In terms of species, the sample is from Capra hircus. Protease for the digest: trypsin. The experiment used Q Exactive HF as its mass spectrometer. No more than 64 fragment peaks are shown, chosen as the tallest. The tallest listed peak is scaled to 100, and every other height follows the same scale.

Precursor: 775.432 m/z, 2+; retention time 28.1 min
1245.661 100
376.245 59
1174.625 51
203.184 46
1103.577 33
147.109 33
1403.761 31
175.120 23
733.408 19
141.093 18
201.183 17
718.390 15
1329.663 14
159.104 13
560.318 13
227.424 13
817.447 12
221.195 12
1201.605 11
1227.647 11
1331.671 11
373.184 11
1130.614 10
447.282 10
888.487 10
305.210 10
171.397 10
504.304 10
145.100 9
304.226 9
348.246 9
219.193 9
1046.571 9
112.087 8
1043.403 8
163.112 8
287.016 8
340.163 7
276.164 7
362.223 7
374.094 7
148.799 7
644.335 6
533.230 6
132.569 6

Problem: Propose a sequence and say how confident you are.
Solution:
1. (itraq8)-AAGGTAVGTGLNTR (prob. 0.99)

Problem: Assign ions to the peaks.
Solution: 376.25 [b1+]; 1174.63 [y13+]; 1103.58 [y12+]; 175.12 [y1+]; 733.41 [b6+]; 718.39 [y7+]; 560.32 [y5+]; 817.45 [y8+]; 373.18 [y3-NH3+]; 447.28 [b2+]; 888.49 [y9+]; 305.21 [cleaved tag]; 504.30 [b3+]; 1046.57 [y11+]; 112.09 [imm. R-NH3]; 276.16 [y2+]; 644.34 [y6-NH3+]